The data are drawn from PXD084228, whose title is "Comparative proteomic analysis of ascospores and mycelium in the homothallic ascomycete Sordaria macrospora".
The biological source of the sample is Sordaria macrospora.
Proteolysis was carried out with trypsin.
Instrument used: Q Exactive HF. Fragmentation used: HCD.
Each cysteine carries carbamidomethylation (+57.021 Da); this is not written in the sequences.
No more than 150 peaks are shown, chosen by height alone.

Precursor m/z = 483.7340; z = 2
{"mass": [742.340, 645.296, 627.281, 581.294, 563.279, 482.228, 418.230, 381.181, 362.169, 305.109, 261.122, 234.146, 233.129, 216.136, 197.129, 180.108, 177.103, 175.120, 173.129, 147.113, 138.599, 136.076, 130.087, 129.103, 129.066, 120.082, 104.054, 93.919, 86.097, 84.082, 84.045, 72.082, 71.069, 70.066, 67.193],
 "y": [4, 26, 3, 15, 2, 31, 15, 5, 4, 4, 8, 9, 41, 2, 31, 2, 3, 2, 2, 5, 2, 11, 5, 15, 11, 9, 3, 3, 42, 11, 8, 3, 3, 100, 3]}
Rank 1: [-17.0265]-QIPYTM[+15.9949]SK [high]
Modifications: cyclisation to pyroglutamate on the N-terminus and oxidation on M6
Elemental formula: C43H67N9O14S
Theoretical neutral mass: 965.4528 Da
Precursor error: +0.6 ppm
Bonds covered: 5 of 7
From protein: Mitochondrial phosphate carrier protein (SMACR_04143, A0A8S8ZS97)
Location: 192-199
Taxon: Sordaria macrospora
Order not shown by the fragments: Q1-I2, Y4-T5
Assignments: 70.066 imm(P), 71.069 imm(P) 13C, 84.045 a1, 84.082 imm(K-NH3), 86.097 imm(L/I), 104.054 imm(M), 129.103 y1-H2O, 130.087 y1-NH3, 136.076 imm(Y), 147.113 y1, 197.129 a2, 216.136 y2-H2O, 233.129 int. PY-CO, 234.146 y2, 261.122 int. PY, 381.181 y3, 418.230 y4-CH4SO, 581.294 y5-CH4SO, 627.281 y5-H2O, 645.296 y5, 742.340 y6